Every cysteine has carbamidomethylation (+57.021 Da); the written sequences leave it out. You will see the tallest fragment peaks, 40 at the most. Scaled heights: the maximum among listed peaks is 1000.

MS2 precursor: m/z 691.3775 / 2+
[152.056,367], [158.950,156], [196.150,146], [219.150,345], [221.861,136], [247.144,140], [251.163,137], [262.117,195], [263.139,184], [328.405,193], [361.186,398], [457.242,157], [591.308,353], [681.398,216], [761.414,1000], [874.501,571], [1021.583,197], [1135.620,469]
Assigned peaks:
591.308: y5+
761.414: y7+
874.501: y8+
1021.583: y9+
1135.620: y10+
247.144: b2+
361.186: b3+
219.150: a2+
262.117: int FN
Call: VFNFLGLEVSTR
Probability correct: 90%
Chemical formula: C64H100N16O18
Intensity explained: 68%
Observed mass: 1380.740 Da
Order not fixed by the main ion series: V1-F2, G6-L7, E8-R12

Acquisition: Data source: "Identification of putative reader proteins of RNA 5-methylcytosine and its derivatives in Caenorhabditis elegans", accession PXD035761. The analysed material came from Caenorhabditis elegans. Sample details: material: whole worm lysate, RNA bait pulldown; time: gravid adult; medium: NGM plates with E. coli HB101. Digestion protease: trypsin. The instrument used was Q Exactive. Where isotope peaks gave a fragment's charge, it was converted to its singly charged m/z.